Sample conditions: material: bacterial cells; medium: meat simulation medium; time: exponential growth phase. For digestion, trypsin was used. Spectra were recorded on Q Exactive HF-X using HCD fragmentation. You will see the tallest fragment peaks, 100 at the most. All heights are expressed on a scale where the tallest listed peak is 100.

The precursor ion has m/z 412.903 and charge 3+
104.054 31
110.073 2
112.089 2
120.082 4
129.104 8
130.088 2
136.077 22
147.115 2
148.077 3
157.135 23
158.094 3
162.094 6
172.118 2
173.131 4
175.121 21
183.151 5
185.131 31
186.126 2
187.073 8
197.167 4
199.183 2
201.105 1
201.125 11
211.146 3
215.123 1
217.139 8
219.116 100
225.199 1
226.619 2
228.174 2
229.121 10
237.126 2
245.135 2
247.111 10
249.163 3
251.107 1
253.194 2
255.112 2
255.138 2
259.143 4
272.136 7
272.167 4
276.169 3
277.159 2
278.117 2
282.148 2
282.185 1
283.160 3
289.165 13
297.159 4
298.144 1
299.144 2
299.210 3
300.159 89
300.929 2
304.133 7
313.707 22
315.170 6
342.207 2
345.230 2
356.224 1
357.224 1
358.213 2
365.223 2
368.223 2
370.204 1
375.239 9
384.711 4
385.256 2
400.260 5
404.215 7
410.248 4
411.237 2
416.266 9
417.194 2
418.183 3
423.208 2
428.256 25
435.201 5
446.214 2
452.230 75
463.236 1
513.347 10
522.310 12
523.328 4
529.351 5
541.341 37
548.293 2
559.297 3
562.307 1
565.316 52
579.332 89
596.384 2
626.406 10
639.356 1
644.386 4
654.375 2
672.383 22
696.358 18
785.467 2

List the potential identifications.
KGELLMIYNR [near certain]

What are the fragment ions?
y1 175.121
y2 289.165
y3 452.230
y3++ 226.619
y4 565.316
y4++ 283.160
y5 696.358
y9+++ 370.204
b2 186.126
b3 315.170
b4 428.256
b5 541.341
b6 672.383
b7 785.467
y1-NH3 158.094
y2-NH3 272.136
y3-NH3 435.201
y4-NH3 548.293
b3-H2O 297.159
b3-NH3 298.144
b4-H2O 410.248
b5-H2O 523.328
b6-H2O 654.375
a4 400.260
a5 513.347
a6 644.386
internal GEL-H2O 282.148
internal GEL 300.159
internal ELL 356.224
immonium M 104.054
immonium R-NH3 112.089
immonium Y 136.077
Probably mixed in: LSPLALGR [z=2] - b2 201.125, y3 345.230, y4 416.266, y5 529.351, y6 626.406